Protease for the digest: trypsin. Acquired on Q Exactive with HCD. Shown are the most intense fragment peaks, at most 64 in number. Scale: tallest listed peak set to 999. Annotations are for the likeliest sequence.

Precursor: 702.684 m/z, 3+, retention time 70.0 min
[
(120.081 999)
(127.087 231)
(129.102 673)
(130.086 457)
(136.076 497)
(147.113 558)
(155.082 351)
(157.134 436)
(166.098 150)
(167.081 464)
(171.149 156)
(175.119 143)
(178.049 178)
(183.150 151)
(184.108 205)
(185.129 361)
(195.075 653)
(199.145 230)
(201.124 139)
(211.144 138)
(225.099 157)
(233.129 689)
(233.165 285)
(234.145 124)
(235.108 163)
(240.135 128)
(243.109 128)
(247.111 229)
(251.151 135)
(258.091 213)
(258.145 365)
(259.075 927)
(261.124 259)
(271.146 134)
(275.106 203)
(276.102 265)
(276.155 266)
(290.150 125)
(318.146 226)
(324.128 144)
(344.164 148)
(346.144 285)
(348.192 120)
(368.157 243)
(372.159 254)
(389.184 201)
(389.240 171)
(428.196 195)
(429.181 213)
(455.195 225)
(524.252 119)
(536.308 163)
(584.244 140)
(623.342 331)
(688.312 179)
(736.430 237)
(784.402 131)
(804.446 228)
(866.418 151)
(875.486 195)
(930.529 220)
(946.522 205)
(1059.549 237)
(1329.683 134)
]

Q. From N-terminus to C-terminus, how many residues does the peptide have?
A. Its length is 19 residues.

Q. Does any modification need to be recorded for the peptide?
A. Yes, specifically oxidation on M2.

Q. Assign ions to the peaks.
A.
- 147.113: y1+ +K
- 276.155: y2+ +E
- 389.240: y3+ +L
- 536.308: y4+ +F
- 623.342: y5+ +S
- 736.430: y6+ +L
- 1059.549: y9+ +EGH
- 1329.683: y12+ +GNV
- 276.102: b2+ +QM[+15.9949]
- 389.184: b3+ +L
- 129.102: y1-H2O+
- 130.086: y1-NH3+
- 258.145: y2-H2O+
- 258.091: b2-H2O+
- 259.075: b2-NH3+
- 372.159: b3-NH3+
- 428.196: b4-H2O+
- 429.181: b4-NH3+
- 688.312: b6-H2O+
- 127.087: internal GP-CO
- 155.082: internal GP
- 201.124: internal LS
- 233.129: internal PY-CO
- 235.108: internal YA
- 243.109: internal AGN
- 251.151: internal HL
- 261.124: internal PY
- 318.146: internal GPY
- 324.128: internal EGH
- 348.192: internal LSF
- 120.081: immonium F
- 136.076: immonium Y

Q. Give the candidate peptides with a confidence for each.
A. QM[+15.9949]LGPYAGNVEGHLSFLEK
Conf.: 0.99
Also possible: none found